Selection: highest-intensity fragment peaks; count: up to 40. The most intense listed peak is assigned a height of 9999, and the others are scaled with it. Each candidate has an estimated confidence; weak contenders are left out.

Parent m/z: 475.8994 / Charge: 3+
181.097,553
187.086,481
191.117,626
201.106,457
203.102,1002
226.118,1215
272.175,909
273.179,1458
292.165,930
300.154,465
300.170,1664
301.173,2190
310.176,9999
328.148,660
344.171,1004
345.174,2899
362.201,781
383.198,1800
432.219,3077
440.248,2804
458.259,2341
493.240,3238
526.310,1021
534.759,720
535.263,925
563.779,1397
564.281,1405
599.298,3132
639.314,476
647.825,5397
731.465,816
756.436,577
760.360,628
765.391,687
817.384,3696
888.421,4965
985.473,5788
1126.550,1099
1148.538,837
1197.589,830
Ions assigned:
mz,ion
310.176,y_2 +YK
1126.550,y_9
563.779,y_9 2+
1197.589,y_10 +A
599.298,y_10 2+
647.825,y_11 2+ +P
432.219,y_11 3+
292.165,y_2-H2O
639.314,y_11-NH3 2+
201.106,a_2
226.118,internal PAG
760.360,internal PVRYED
564.281,y_9 2+ iso1
Interpretation: MPAGPVRYEDYK
Chance of being right: 90%
Modifications: none
Calculated mass: 1424.6758 Da
Intensity explained: 40%
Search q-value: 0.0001
Source protein: NADH-ubiquinone oxidoreductase 49 kDa subunit-like protein (CTHT_0057080, G0SCG0)
Protein positions: 394-405
Measured neutral mass: 1424.676 Da

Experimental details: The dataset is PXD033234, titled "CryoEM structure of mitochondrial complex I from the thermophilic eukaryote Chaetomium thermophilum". Derived from Thermochaetoides thermophila. Sample details: material: purified mitochondrial complex I. Digested with trypsin. Instrument: Orbitrap Fusion Lumos; fragmentation: HCD.